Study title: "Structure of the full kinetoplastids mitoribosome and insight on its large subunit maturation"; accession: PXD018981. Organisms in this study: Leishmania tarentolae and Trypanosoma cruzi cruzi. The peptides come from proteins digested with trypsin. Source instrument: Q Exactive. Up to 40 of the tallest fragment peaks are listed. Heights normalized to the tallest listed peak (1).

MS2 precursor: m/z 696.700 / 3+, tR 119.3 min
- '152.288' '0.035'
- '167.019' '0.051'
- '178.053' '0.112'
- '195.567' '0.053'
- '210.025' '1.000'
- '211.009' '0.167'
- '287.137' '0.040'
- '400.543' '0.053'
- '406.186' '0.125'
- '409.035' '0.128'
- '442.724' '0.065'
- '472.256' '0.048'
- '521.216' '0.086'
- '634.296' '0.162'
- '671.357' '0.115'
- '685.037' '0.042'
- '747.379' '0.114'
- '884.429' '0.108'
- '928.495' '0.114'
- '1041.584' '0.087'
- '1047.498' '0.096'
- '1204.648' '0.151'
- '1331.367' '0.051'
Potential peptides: {"RLVLC[Carbamidomethyl]TGQLYHILN[Deamidated]AC[Carbamidomethyl]R": "strong"}
Theoretical neutral mass: 2087.0768 Da; Precursor neutral mass: 2087.078 Da
Annotated peaks:
y3 406.186
y7++ 442.724
y4 521.216
y5 634.296
b11++ 671.357
y6 747.379
b8 928.495
b9 1041.584
y8 1047.498
b10 1204.648